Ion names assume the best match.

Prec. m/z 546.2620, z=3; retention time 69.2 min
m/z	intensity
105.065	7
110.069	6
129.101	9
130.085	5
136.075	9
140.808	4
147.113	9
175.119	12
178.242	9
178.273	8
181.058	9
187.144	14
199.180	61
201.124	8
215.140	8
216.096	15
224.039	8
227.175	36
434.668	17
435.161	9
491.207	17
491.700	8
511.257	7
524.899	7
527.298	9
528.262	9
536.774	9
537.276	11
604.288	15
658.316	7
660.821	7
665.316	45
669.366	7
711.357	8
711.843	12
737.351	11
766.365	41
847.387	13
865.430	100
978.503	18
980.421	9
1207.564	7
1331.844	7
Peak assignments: 175.119: y1 +R; 737.351: y5; 980.421: y7 +NE; 1207.564: y9 +VQ; 604.288: y9^2+; 660.821: y10^2+ +I; 711.357: y11^2+ +T; 216.096: b2 +SQ; 766.365: y12-H2O^2+; 665.316: b11-H2O^2+; 110.069: imm H; 136.075: imm Y
Assignment: SQTIVQNEHYFDR (0.99)
Mods: none; Elemental formula: C71H105N21O24; Calculated mass: 1635.7641 Da; Precursor mass error: +0.0 ppm; Backbone bonds with an ion: 6 of 12; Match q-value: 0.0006; Measured neutral mass: 1635.764 Da; Stretches of unproven order: S1-Q2, V5-Q6, N7-E8, H9-D12

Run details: Proteolysis: trypsin. Method used for fragmentation: HCD.